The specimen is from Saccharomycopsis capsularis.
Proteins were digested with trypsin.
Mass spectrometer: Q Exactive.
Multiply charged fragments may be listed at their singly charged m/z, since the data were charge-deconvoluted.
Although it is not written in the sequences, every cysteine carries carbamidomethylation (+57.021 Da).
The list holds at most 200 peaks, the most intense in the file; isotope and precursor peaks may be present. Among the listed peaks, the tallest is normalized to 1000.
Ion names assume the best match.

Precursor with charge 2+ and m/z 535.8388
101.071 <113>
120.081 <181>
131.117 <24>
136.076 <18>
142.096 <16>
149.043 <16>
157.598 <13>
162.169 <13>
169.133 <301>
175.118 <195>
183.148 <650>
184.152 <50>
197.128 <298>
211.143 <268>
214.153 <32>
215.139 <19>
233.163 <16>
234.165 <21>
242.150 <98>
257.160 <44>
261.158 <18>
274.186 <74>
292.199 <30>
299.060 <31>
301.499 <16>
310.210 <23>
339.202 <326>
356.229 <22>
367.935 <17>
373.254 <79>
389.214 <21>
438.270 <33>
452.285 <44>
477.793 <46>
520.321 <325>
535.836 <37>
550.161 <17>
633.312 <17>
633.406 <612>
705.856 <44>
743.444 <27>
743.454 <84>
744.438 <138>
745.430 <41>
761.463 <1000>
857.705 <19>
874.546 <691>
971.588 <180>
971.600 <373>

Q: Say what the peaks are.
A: y1 +R = 175.12, y2 +V = 274.19, y3 +V = 373.25, y4 +F = 520.32, y5 +L = 633.41, y6 +Q = 761.46, y7 +L = 874.55, y8 +P = 971.60, b2 +VP = 197.13, b3 +L = 310.21, b4 +Q = 438.27, y2-NH3 = 257.16, y3-NH3 = 356.23, y6-NH3 = 744.44, y8-NH3++ = 477.79, b3-H2O = 292.20, a2 = 169.13, precursor++ = 535.84, internal PL-CO = 183.15, internal PL = 211.14, internal LQ-CO = 214.15, internal LF-CO = 233.16, internal LQ = 242.15, internal LF = 261.16, internal PLQ = 339.20, internal QLF = 389.21, internal PLQL = 452.29, Q immonium = 101.07, F immonium = 120.08, internal PL-CO isotope = 184.15

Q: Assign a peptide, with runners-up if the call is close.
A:
1. VPLQLFVVR 99%

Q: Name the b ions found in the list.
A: b2, b3 and b4.

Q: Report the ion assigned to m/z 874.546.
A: Ion: y7. m/z: 874.546. Corresponds to the last 7 residues (LQLFVVR), charge 1+.

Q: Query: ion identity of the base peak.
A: The ion observed at m/z 761.463 is y6. It represents the last 6 residues (QLFVVR), charge 1+.